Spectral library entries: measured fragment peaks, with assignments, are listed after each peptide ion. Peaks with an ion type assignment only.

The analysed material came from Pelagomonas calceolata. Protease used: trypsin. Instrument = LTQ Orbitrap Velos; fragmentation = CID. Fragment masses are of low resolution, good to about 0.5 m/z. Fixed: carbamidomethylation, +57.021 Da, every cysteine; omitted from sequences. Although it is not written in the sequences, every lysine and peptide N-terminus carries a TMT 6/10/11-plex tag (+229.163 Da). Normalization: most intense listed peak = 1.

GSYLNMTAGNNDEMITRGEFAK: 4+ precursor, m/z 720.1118
```
376.30 : 0.262 y1
447.32 : 0.351 y2
498.80 : 0.247 b7++
519.26 : 0.293 b3-H2O or y7++
537.27 : 0.130 b3
576.01 : 0.283 y8++
594.37 : 0.378 y3
595.37 : 0.079 y3 iso1
628.35 : 0.298 y15+++
650.37 : 0.244 b4
651.35 : 0.061 b4 iso1
661.90 : 0.371 y16+++
676.99 : 0.170 b11++
763.46 : 0.438 y11++ or y5-NH3
764.39 : 0.684 b5
765.39 : 0.245 b5 iso1
780.53 : 0.139 y5
781.50 : 0.083 y5 iso1
811.54 : 0.463 y12-H2O++
820.71 : 0.348 y12++
877.84 : 0.571 y13++
895.46 : 0.271 b6
896.54 : 0.155 b6 iso1
905.75 : 0.528 y14++
941.88 : 1.000 y15++
996.45 : 0.099 b7
997.56 : 0.079 b7 iso1
1067.57 : 0.076 b8
1142.93 : 0.217 b19++
```
ID confidence: secure, 99%

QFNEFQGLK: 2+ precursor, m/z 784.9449
```
330.31 : 0.387 a1
358.11 : 0.632 b1
376.22 : 0.965 y1
377.39 : 0.158 y1 iso1
477.25 : 0.182 a2
489.32 : 0.250 y2
505.28 : 0.318 b2
546.36 : 0.932 y3
547.35 : 0.197 y3 iso1
591.29 : 0.122 a3
602.32 : 0.109 b3-NH3
619.33 : 0.383 b3
674.47 : 0.443 y4
720.41 : 0.341 a4
748.45 : 1.000 b4
749.46 : 0.459 b4 iso1
804.55 : 0.103 y5-NH3
821.52 : 0.754 y5
822.49 : 0.309 y5 iso1
895.47 : 0.342 b5
896.46 : 0.193 b5 iso1
932.59 : 0.215 y6-H2O
1023.54 : 0.527 b6
1024.53 : 0.327 b6 iso1
1063.53 : 0.106 b7-NH3
1064.61 : 0.596 y7
1065.60 : 0.351 y7 iso1
1080.53 : 0.364 b7
1081.46 : 0.161 b7 iso1
1165.64 : 0.122 a8
1193.66 : 0.496 b8
1211.68 : 0.779 y8
1212.67 : 0.515 y8 iso1
```
ID confidence: secure, 99%